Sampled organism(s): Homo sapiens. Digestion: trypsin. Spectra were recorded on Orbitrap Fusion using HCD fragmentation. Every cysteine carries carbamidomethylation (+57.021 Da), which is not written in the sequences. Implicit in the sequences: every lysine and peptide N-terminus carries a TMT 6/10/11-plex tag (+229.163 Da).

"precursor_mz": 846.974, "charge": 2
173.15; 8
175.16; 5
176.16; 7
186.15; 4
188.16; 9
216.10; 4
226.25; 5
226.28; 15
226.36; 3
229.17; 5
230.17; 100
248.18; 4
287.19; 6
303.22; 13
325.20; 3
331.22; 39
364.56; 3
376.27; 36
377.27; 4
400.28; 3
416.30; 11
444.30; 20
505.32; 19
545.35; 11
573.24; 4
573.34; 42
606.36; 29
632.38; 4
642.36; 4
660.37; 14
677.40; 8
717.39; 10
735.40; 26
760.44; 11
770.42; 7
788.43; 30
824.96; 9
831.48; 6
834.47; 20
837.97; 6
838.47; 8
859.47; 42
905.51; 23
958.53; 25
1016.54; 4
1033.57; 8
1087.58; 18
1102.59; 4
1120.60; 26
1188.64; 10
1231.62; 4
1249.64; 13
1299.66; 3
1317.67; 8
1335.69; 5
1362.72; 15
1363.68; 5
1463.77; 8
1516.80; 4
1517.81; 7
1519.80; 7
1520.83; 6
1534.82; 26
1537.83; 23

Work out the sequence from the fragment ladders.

Charge 2+ and m/z 846.974 put the neutral mass of the precursor at 1691.933 Da.

y ions: C-terminus first, starting mass water plus a proton (19.018):
y1 376.27: +357.25 = K(+229.16)
y2 505.32: +129.05 = E
y3 606.36: +101.04 = T
y4 735.40: +129.04 = E
y5 834.47: +99.07 = V
y6 905.51: +71.04 = A
y7 1033.57: +128.06 = Q
y8 1120.60: +87.03 = S
y9 1249.64: +129.04 = E
y10 1362.72: +113.08 = L/I
Subtract the last y ion from the whole peptide (MH+): 330.22 = T with the terminal +229.16

b ladder, starting at 1.007 for a proton, read from the N-terminus:
b1 331.22: +330.21 = T with the terminal +229.16
b2 444.30: +113.08 = L/I
b3 573.34: +129.04 = E
b4 660.37: +87.03 = S
b5 788.43: +128.06 = Q
b6 859.47: +71.04 = A
b7 958.53: +99.06 = V
b8 1087.58: +129.05 = E
b9 1188.64: +101.06 = T
b10 1317.67: +129.03 = E
From: last b ion; to: whole peptide (MH+ - H2O); difference: 357.26 = K(+229.16)

Peptide: TLESQAVETEK | calculated mass: 1691.935 Da. The steps do not tell L from I, so the letters chosen there are not shown by the ladders.

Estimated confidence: 0.99
Matched peaks: [(230.17, "intact tag"), (859.47, "b6"), (573.34, "b3"), (331.22, "b1"), (376.27, "y1"), (788.43, "b5"), (606.36, "y3"), (735.40, "y4"), (1120.60, "y8"), (958.53, "b7"), (905.51, "y6"), (834.47, "y5"), (444.30, "b2"), (505.32, "y2"), (1087.58, "b8"), (1362.72, "y10"), (660.37, "b4"), (303.22, "a1"), (1249.64, "y9"), (545.35, "a3"), (760.44, "a5"), (416.30, "a2"), (1188.64, "b9"), (717.39, "y4-18"), (838.47, "precursor-17(2+)"), (1317.67, "b10"), (1033.57, "y7"), (770.42, "b5-18"), (837.97, "precursor-18(2+)"), (632.38, "a4"), (1102.59, "y8-18"), (216.10, "internal SQ"), (642.36, "b4-18"), (1016.54, "y7-17"), (1231.62, "y9-18"), (1299.66, "b10-18")]